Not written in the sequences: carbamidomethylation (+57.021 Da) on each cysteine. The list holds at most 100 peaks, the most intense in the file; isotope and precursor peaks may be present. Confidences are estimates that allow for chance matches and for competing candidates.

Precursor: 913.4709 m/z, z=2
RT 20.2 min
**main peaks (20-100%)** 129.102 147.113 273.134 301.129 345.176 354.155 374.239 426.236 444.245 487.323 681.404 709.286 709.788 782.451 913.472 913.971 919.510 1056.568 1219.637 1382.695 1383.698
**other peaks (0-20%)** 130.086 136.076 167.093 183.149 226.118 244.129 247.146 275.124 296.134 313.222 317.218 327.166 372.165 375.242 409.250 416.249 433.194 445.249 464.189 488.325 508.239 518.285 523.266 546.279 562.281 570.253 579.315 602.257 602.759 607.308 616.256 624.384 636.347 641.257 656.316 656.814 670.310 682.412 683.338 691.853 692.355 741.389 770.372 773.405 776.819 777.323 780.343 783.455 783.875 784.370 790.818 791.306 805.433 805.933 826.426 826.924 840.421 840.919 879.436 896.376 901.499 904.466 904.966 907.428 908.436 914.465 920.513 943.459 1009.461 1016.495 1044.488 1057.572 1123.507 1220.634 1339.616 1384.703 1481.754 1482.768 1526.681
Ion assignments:
y1-18: 129.10
y1-17: 130.09
imm. Y: 136.08
y1: 147.11
internal DK: 244.13
internal YH-28: 273.13
internal HH: 275.12
internal HTG: 296.13
internal YH: 301.13
y3: 317.22
b3-18: 327.17
b3: 345.18
y4: 374.24
y4 13C: 375.24
a4: 416.25
b4-18: 426.24
internal HHTG: 433.19
b4: 444.25
b4 13C: 445.25
internal YYH: 464.19
y5: 487.32
y5 13C: 488.33
a5: 579.32
b5: 607.31
y6: 624.38
b11(2+): 670.31
y7: 681.40
y7 13C: 682.41
y12-17(2+): 683.34
y12(2+): 691.85
y12(2+) 13C: 692.36
y13(2+): 741.39
b6: 770.37
y8: 782.45
y8 13C: 783.46
b14(2+): 783.88
b14(2+) 13C: 784.37
y14(2+): 805.43
y14(2+) 13C: 805.93
b15(2+): 840.42
b15(2+) 13C: 840.92
a7: 879.44
y9-18: 901.50
p-18(2+): 904.47
p-18(2+) 13C: 904.97
b7: 907.43
b7 13C: 908.44
p(2+): 913.47
p(2+) 13C: 913.97
p(2+) 13C2: 914.47
y9: 919.51
y9 13C: 920.51
a8: 1016.50
b8: 1044.49
y10: 1056.57
y10 13C: 1057.57
y11: 1219.64
y11 13C: 1220.63
b11: 1339.62
y12: 1382.70
y12 13C: 1383.70
y12 13C2: 1384.70
y13: 1481.75
y13 13C: 1482.77
Peptide call: TDKVYYHHTGHIGGIK, 0.99
Modifications: none
Formula: C83H124N24O23
Matched intensity: 79%
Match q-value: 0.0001
Measured neutral mass: 1824.927 Da
Residues whose order the peaks leave open: T1-D2

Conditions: Sampled organism(s): Escherichia coli. Peptides were generated by digestion with trypsin. Instrument = Q Exactive; fragmentation = HCD.